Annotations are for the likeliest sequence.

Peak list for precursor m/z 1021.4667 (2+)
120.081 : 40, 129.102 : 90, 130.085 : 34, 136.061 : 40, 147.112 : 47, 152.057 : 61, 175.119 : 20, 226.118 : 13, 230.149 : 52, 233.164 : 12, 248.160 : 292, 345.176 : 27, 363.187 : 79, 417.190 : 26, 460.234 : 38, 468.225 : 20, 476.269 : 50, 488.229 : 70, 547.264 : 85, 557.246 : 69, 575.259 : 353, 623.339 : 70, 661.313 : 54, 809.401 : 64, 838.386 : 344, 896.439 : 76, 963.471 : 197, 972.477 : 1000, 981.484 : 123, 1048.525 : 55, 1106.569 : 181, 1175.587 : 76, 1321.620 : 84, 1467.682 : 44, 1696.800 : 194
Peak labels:
- 147.112: y1 +K
- 248.160: y2 +T
- 363.187: y3 +D
- 476.269: y4 +L
- 623.339: y5 +F
- 809.401: y7 +GE
- 896.439: y8 +S
- 1106.569: y10 +PL
- 1467.682: y13 +PPS[Phospho]
- 417.190: b3 +REM
- 488.229: b4 +A
- 575.259: b5 +S
- 129.102: y1-H2O
- 130.085: y1-NH3
- 230.149: y2-H2O
- 345.176: y3-H2O
- 1175.587: y11-H3PO4
- 557.246: b5-H2O
- 838.386: b8-H3PO4
- 468.225: b9-H3PO4++
- 1048.525: b10-H3PO4
- 1321.620: b13-H3PO4
- 661.313: b13-H3PO4++
- 1696.800: b16-H3PO4
- 460.234: a4
- 547.264: a5
- 972.477: p-H3PO4++
- 120.081: imm(F)
Leading candidate: REMASPPS[Phospho]PLSGEFLDTK (confidence 0.99)
Modifications: phosphorylation on S8
Elemental formula: C85H137N22O32PS
Error: -1.9 ppm
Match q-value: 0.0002
Precursor neutral mass: 2040.919 Da
Order not fixed by the main ion series: R1-M3, P6-S8, P9-L10, G12-E13

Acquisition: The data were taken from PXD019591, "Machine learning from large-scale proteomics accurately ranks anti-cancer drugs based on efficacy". Sampled organism(s): Homo sapiens. Recorded for this sample: material: cancer cell line. Peptides were produced with trypsin as the protease. The instrument in this experiment was Q Exactive Plus.